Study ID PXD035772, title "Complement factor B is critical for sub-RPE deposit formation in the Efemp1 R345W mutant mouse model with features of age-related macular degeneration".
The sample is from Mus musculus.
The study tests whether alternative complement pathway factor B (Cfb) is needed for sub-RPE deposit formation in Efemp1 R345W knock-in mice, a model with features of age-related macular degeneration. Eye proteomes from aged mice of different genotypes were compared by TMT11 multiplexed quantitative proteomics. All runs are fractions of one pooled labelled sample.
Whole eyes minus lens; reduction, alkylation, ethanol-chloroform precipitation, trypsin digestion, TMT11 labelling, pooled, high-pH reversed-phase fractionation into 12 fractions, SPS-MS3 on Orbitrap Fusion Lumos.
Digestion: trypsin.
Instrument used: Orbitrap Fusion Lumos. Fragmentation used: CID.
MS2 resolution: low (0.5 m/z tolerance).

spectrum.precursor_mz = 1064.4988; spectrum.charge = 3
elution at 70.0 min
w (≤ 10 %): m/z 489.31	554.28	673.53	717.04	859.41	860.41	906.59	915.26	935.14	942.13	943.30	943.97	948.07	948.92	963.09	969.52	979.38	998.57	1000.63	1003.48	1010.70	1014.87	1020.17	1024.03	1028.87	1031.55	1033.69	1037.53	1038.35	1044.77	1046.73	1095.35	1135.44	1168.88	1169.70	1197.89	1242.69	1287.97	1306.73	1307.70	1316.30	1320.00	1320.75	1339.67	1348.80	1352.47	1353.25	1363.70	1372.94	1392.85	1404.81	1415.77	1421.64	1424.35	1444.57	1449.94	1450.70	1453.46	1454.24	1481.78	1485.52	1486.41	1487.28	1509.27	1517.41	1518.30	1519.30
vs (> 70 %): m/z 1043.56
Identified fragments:
| m/z | ion |
|---|---|
| 489.31 | y5 |
| 717.04 | y15(2+) |
| 859.41 | y9 |
| 860.41 | y9 iso1 |
| 969.52 | y31(3+) |
| 1003.48 | y11 |
| 1037.53 | a9 |
| 1197.89 | y26(2+) |
| 1320.00 | y28(2+) |
| 1352.47 | b27(2+) |
| 1453.46 | y31(2+) |
Putative IDs:
#1 (tmt)-GPP(ox)GPM(ox)GPP(ox)GLAGPP(ox)GESGREGSP(ox)GAEGSP(ox)GR, 0.50
#2 (tmt)-GPP(ox)GP(ox)MGPP(ox)GLAGPP(ox)GESGREGSP(ox)GAEGSP(ox)GR, 0.15
The doubt is over which residue is modified.